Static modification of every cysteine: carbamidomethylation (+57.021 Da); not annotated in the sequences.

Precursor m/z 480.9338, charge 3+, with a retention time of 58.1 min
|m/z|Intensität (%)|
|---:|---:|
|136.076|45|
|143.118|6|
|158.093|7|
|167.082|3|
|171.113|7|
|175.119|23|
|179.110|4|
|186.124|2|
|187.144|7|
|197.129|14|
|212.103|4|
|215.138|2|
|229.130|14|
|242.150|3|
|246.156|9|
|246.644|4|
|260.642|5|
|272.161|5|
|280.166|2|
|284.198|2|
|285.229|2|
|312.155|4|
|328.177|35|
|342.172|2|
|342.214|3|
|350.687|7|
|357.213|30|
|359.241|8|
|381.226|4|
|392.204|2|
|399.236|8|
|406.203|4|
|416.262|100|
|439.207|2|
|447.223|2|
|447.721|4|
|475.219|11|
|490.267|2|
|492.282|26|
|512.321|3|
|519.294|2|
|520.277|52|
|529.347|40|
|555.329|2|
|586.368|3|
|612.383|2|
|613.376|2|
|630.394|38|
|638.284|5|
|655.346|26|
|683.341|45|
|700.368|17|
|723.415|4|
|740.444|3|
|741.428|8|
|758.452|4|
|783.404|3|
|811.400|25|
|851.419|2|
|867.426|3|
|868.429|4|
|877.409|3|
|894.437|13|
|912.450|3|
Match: [Dimethyl]-GK[Dimethyl]DYYQTLGLAR
How sure: good
Calculated monoisotopic mass: 1439.7773 Da; Mass error: +1.6 ppm; Matched intensity: 82%; Backbone bonds with an ion: 9 of 11; Protein match: DnaJ homolog subfamily B member 1 (Dnajb1, Q9QYJ3); Neutral mass: 1439.780 Da; Order taken from the database: G1-D3
Matched peaks:
mz,ion
136.076,imm Y
143.118,internal-LG-CO
158.093,y1-NH3
171.113,internal-LG
175.119,y1
179.110,b3 2+
187.144,internal-TL-CO
197.129,internal-TL-H2O
215.138,internal-TL
229.130,y2-NH3
242.150,internal-GLA
246.156,y2
260.642,b4 2+
272.161,internal-K[Dimethyl]D
284.198,internal-LGL
342.172,b5 2+
342.214,y3-NH3
357.213,b3
359.241,y3
399.236,y4-NH3
406.203,b6 2+
416.262,y4
447.721,b7-H2O 2+
492.282,a4
512.321,y5-NH3
520.277,b4
529.347,y5
612.383,y6-H2O
630.394,y6
655.346,a5
683.341,b5
740.444,y7-H2O
741.428,y7-NH3
758.452,y7
783.404,a6
811.400,b6
894.437,b7-H2O
912.450,b7

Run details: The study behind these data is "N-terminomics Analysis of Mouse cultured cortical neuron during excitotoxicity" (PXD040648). The sample originates from Mus musculus. The study asks which neuronal proteins are proteolytically processed during glutamate-induced excitotoxicity, using N-terminomics (TAILS) on cultured mouse cortical neurons. Untreated neurons and neurons treated with 100 µM glutamate, with or without 20 µM calpeptin, for 30 or 240 min were differentially dimethyl-labelled and combined 1:1, in three biological replicates. These runs appear to be fractions of a calpeptin plus glutamate, 240 min, replicate 3 mix. Recorded for this sample: strain: C57BL/6; material: primary cortical neurons (embryonic, 7 days in vitro); medium: neurobasal medium with B27; extract: N-terminal peptide enrichment (TAILS); fraction: fraction 2. The proteins had been digested by trypsin. Spectra were acquired by HCD fragmentation; the instrument was LTQ Orbitrap.